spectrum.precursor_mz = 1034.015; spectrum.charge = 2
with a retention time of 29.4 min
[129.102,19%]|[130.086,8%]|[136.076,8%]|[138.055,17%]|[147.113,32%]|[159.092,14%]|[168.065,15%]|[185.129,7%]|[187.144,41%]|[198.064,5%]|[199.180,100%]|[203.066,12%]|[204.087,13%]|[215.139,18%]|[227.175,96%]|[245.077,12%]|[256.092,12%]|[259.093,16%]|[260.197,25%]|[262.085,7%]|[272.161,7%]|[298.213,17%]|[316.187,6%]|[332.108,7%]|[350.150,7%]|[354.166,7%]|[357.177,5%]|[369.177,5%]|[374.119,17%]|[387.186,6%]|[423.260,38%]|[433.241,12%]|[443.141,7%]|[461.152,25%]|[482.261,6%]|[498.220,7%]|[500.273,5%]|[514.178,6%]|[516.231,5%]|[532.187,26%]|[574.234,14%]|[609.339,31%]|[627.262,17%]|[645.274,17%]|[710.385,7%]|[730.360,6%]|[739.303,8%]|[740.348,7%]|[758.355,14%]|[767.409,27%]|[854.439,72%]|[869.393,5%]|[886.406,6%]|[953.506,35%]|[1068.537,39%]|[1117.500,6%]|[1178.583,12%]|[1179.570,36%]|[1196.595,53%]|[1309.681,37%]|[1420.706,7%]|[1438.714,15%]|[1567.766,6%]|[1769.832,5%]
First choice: LLASDEEIQDVSGTWYLK
Match confidence: 0.99
PTMs: none
Calculated mass: 2066.0208 Da
Explained intensity: 76%
Backbone bonds with an ion: 15 of 17
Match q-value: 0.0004
Peptide ends: one end was not made by the enzyme
Stretches of unproven order: S4-D5
Peaks accounted for: 147.113 y1, 260.197 y2, 423.260 y3, 609.339 y4, 710.385 y5, 767.409 y6, 854.439 y7, 953.506 y8, 1068.537 y9, 1196.595 y10, 1309.681 y11, 1438.714 y12, 1567.766 y13, 1769.832 y15, 227.175 b2, 298.213 b3, 500.273 b5, 758.355 b7, 129.102 y1-H2O, 130.086 y1-NH3, 1178.583 y10-H2O, 1179.570 y10-NH3, 1420.706 y12-H2O, 482.261 b5-H2O, 740.348 b7-H2O, 199.180 a2, 730.360 a7, 185.129 internal-LA, 203.066 internal-SD, 245.077 internal-DE, 259.093 internal-EE, 272.161 internal-LAS, 332.108 internal-SDE, 350.150 internal-WY, 357.177 internal-IQD, 374.119 internal-DEE, 387.186 internal-LASD, 461.152 internal-SDEE, 136.076 imm(Y), 159.092 imm(W)

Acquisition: The origin of the sample is Homo sapiens. Experimental condition: material: sputum. The peptides result from digestion with trypsin. The instrument in this experiment was Q Exactive HF.